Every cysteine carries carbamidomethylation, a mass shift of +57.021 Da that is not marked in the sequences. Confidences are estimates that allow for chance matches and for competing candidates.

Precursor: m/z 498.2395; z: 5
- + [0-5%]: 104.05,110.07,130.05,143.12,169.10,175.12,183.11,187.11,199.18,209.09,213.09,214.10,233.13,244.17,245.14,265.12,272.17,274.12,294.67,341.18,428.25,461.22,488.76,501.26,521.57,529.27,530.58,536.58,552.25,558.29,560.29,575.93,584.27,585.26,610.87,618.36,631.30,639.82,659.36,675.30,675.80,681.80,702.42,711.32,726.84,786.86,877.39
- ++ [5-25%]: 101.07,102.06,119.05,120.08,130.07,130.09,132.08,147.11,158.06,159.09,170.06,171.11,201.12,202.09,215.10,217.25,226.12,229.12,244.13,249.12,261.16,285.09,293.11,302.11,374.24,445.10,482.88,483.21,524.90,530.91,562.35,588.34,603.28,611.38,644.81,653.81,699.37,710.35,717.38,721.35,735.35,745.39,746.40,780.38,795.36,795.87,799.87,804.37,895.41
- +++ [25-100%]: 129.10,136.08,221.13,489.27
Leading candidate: WDPDKAGDKPHMQTYEVDLNK (fairly high)
Chemical formula: C109H163N29O36S | Mass error: +3.0 ppm | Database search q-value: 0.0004 | From protein: Succinate dehydrogenase [ubiquinone] iron-sulfur subunit, mitochondrial (SDHB, P21912) | Position in protein: 47-67 | Neutral mass: 2486.161 Da
Labelled peaks:
* 136.08 = imm Y
* 489.27 = y_4
* 129.10 = y_1-H2O
* 159.09 = imm W
* 588.34 = y_5
* 102.06 = imm E
* 261.16 = y_2
* 147.11 = y_1
* 302.11 = b_2
* 717.38 = y_6
* 374.24 = y_3
* 244.13 = y_2-NH3
* 699.37 = y_6-H2O
* 130.09 = y_1-NH3
* 795.87 = b_14-H2O 2+ M+1
* 804.37 = b_14 2+
* 101.07 = imm Q
* 795.36 = b_14-H2O 2+
* 274.12 = a_2
* 341.18 = int(PDK)
* 104.05 = imm M
* 110.07 = imm H
* 294.67 = y_5 2+
* 536.58 = b_14 3+
* 245.14 = y_4 2+
* 877.39 = b_15-NH3 2+
* 584.27 = int(PDKAGD)

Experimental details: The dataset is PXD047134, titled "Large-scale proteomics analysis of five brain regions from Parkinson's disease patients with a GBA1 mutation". The sample was prepared from Homo sapiens. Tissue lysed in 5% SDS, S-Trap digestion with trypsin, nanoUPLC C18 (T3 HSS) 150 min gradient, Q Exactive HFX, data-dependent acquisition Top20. Conditions of this sample: material: brain tissue; clinical group: idiopathic Parkinson's disease. Digest: trypsin. Fragmentation | HCD.